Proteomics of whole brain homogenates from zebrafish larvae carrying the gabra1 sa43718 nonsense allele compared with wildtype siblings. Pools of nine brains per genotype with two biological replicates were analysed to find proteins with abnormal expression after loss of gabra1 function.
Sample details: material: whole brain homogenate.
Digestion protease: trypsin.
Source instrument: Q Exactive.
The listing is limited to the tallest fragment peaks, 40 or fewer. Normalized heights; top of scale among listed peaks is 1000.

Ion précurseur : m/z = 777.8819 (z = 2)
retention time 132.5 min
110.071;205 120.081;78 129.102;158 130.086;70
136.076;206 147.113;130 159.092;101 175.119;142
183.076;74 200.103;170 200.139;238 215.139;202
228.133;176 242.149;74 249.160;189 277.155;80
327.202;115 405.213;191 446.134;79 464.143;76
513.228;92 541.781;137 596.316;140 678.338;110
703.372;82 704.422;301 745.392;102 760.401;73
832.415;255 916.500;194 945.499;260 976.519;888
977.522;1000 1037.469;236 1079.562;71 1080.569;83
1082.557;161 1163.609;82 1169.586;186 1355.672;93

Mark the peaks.
y8 = 945.499, y7 = 832.415, immonium H = 110.071, y10 = 1169.586, b2 = 200.103, y9 = 1082.557, y1 = 175.119, y9^2 = 541.781, y11^2 = 678.338, immonium W = 159.092, y11 = 1355.672, y6 = 703.372, b2-NH3 = 183.076

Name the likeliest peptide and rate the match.
AQWSHLEEASQLR, very likely, 90%

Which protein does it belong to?
Spectrin beta chain (sptbn2, A0AB32TRJ9), residues 727 to 739.

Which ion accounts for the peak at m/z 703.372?
The peak at m/z 703.372 is y6: the last 6 residues (EASQLR), charge 1+.

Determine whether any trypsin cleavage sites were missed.
Missed sites: 0.